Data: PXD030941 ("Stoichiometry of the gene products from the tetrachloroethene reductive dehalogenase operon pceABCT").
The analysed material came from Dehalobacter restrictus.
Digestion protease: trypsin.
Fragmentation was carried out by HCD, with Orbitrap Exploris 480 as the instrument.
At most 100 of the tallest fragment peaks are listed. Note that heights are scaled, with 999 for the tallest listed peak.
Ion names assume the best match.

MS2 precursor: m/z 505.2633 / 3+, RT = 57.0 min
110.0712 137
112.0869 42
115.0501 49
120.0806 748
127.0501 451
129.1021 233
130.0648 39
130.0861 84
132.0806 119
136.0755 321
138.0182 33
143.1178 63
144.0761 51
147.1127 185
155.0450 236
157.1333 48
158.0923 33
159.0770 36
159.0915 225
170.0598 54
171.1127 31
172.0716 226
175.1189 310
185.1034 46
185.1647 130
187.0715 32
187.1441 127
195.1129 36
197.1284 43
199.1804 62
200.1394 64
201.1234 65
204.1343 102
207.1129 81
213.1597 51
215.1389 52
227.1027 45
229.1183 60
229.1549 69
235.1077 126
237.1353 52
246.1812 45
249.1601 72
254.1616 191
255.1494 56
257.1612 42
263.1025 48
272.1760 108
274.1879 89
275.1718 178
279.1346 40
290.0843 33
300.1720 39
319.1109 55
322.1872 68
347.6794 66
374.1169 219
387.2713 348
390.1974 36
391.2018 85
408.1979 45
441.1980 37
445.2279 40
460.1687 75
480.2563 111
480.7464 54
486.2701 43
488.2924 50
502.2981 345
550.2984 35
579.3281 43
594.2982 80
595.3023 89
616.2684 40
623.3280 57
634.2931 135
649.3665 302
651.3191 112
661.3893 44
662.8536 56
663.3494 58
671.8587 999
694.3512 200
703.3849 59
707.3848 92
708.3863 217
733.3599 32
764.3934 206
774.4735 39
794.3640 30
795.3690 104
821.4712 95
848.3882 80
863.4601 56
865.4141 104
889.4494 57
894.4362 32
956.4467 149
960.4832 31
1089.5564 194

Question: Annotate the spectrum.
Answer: 112.0869 (imm(R-NH3)) | 120.0806 (imm(F)) | 144.0761 (a2) | 155.0450 (b2-NH3) | 158.0923 (y1-NH3) | 172.0716 (b2) | 175.1189 (y1) | 185.1647 (int LV-CO) | 201.1234 (int EV-CO) | 213.1597 (int LV) | 227.1027 (int PE) | 229.1183 (int EV) | 235.1077 (int DF-CO) | 254.1616 (int PR) | 257.1612 (y2-NH3) | 263.1025 (int DF) | 274.1879 (y2) | 387.2713 (y3) | 408.1979 (b4-NH3) | 441.1980 (int PEVD) | 502.2981 (y4) | 579.3281 (int PRPEV) | 623.3280 (y10++) | 634.2931 (b6-NH3) | 649.3665 (y5) | 651.3191 (b6) | 662.8536 (y11-H2O++) | 663.3494 (y11-NH3++) | 671.8587 (y11++) | 694.3512 (int PRPEVD) | 733.3599 (b7-NH3) | 764.3934 (y6) | 848.3882 (b8-NH3) | 863.4601 (y7) | 865.4141 (b8) | 1089.5564 (y9)

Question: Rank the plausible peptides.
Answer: GNPRPEVDFDLVR 99%
Likely co-fragmented peptide: TLQHLMDAFAGESQANRK [z=4] - 147.1127 (y1) | 215.1389 (b2) | 480.2563 (b4) | 488.2924 (y4) | 703.3849 (y6) | 889.4494 (y8) | 960.4832 (y9)